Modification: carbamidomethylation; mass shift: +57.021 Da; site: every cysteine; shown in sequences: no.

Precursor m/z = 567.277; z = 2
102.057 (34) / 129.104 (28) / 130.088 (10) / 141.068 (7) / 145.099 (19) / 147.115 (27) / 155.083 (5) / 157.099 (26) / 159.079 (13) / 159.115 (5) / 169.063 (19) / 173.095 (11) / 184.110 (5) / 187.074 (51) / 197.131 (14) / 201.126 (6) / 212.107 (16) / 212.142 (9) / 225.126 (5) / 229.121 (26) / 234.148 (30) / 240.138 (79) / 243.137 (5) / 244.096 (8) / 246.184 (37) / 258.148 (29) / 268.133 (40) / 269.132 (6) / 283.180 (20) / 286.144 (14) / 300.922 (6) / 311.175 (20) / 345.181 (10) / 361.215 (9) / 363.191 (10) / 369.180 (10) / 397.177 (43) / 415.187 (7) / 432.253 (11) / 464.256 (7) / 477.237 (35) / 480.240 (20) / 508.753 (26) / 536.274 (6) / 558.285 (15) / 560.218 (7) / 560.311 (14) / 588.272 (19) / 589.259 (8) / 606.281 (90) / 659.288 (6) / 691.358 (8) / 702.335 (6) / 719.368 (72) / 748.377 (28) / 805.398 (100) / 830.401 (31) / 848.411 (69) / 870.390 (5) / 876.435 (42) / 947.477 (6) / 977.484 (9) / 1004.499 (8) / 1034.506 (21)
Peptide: EGVEIENESK
Estimated confidence: 99%
Modified residues: none | Theoretical neutral mass: 1132.5248 Da | Bond coverage: 9 of 9 | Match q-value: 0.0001 | Measured neutral mass: 1132.539 Da | Order not shown by the fragments: none
Fragment ions:
- 147.12: y1
- 234.15: y2
- 363.19: y3
- 477.24: y4
- 606.28: y5
- 719.37: y6
- 848.41: y7
- 947.48: y8
- 1004.50: y9
- 187.07: b2
- 286.14: b3
- 415.19: b4
- 129.10: y1-H2O
- 130.09: y1-NH3
- 345.18: y3-H2O
- 588.27: y5-H2O
- 589.26: y5-NH3
- 702.34: y6-NH3
- 830.40: y7-H2O
- 169.06: b2-H2O
- 268.13: b3-H2O
- 397.18: b4-H2O
- 102.06: a1
- 159.08: a2
- 258.15: a3
- 201.13: internal VE-CO
- 225.13: internal EI-H2O
- 229.12: internal VE
- 243.14: internal EI
- 244.10: internal EN
Likely co-fragmented peptide: VGTAGGMQADVK/2 at m/z 567.29, with b2 157.10, y2 246.18, y3 361.22, y4 432.25, y5 560.31, y6 691.36, y7 748.38, y8 805.40, y9 876.44, y10 977.48, y11 1034.51

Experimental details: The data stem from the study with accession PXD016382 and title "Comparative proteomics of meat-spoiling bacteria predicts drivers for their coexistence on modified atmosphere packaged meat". Sample conditions: material: bacterial cells; medium: meat simulation medium; time: exponential growth phase. enzyme=trypsin. MS/MS on Q Exactive HF-X, fragmentation by HCD.